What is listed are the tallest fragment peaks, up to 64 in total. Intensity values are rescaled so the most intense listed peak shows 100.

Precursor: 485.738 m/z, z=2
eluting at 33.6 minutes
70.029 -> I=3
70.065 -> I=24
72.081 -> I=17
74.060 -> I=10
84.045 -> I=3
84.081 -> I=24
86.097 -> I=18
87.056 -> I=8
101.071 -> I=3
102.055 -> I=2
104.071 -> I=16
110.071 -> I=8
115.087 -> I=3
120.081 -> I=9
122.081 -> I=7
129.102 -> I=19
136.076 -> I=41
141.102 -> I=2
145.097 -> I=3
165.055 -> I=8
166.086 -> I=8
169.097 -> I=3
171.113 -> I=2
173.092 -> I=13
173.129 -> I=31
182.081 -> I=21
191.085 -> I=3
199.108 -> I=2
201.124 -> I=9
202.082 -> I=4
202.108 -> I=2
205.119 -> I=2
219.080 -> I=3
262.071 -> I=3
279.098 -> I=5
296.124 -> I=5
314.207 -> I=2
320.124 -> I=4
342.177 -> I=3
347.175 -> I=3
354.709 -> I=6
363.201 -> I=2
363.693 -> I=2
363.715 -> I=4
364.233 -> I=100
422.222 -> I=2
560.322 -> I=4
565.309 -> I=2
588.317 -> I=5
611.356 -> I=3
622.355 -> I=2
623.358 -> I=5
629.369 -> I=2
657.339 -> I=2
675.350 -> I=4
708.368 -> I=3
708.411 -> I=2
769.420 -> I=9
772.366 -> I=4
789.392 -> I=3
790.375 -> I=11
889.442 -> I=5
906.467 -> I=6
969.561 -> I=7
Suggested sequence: M(+15.99)AKAGLSNY (prob. 0.99)
Chemical formula: C41H67N11O14S; Bonds covered: 5 of 8; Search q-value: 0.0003; Species: Homo sapiens; Residues whose order the peaks leave open: M1-A2, A4-L6
Fragment ions: 136.08: imm. Y, 84.08: imm. K-NH3, 182.08: y1+, 86.10: imm. L/I, 87.06: imm. N, 296.12: y2+, 588.32: b6+, 279.10: y2-NH3+, 560.32: a6+, 772.37: b8-NH3+, 675.35: b7+, 191.09: a2+, 611.36: b7-CH4SO+, 219.08: b2+, 347.18: b3+, 789.39: b8+, 657.34: b7-H2O+

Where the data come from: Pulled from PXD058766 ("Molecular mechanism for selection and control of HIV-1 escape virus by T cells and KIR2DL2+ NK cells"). The study covers Homo sapiens and Human immunodeficiency virus 1. Recorded for this sample: strain: CD4.221-C*12:02; material: B lymphoblastoid cells; treatment: HIV-1 NL4-3 PolV472A infection; genotype: virus Pol V472A mutant; time: 3 days post infection; extract: HLA class I peptides (W6/32 immunoprecipitation); fraction: even fraction pool. The experiment did not involve protease digestion of the sample. The instrument used was Q Exactive HF.